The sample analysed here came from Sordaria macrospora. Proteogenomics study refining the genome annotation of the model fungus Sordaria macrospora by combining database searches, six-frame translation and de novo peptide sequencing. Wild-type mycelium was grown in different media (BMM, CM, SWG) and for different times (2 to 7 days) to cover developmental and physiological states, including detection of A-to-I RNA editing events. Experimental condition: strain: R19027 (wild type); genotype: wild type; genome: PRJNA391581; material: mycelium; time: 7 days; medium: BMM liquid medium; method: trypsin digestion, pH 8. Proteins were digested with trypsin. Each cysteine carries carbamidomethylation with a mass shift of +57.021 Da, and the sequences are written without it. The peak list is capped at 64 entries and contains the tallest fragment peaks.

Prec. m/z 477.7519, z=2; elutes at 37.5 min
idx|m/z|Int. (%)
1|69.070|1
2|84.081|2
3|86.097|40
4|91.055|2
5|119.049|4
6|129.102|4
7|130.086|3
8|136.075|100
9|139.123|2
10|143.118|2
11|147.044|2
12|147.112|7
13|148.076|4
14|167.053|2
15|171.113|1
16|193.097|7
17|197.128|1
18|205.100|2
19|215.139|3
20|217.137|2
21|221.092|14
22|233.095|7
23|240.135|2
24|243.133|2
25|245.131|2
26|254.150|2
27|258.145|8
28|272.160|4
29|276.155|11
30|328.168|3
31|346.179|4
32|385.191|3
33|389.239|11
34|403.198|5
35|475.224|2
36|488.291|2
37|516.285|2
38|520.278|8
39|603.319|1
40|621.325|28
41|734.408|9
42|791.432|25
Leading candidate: YGITMIEK - confident
Modifications: none | Calculated mass: 953.4892 Da | Explained intensity: 92% | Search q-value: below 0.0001 | Organism: Sordaria macrospora
Labelled peaks: 136.08 imm Y; 86.10 imm L/I; 621.33 y5; 791.43 y7; 221.09 b2; 389.24 y3; 276.16 y2; 734.41 y6; 258.15 y2-H2O; 520.28 y4; 193.10 a2; 147.11 y1; 233.10 int. TM; 403.20 int. GITM; 272.16 int. GIT; 129.10 y1-H2O; 346.18 int. ITM; 328.17 int. ITM-H2O; 215.14 int. IT; 130.09 y1-NH3; 84.08 imm K-NH3; 243.13 int. IE; 475.22 int. TMIE; 205.10 int. TM-CO; 254.15 int. GIT-H2O; 143.12 int. GI-CO; 245.13 int. MI; 217.14 int. MI-CO; 171.11 int. GI; 197.13 int. IT-H2O; 603.32 y5-H2O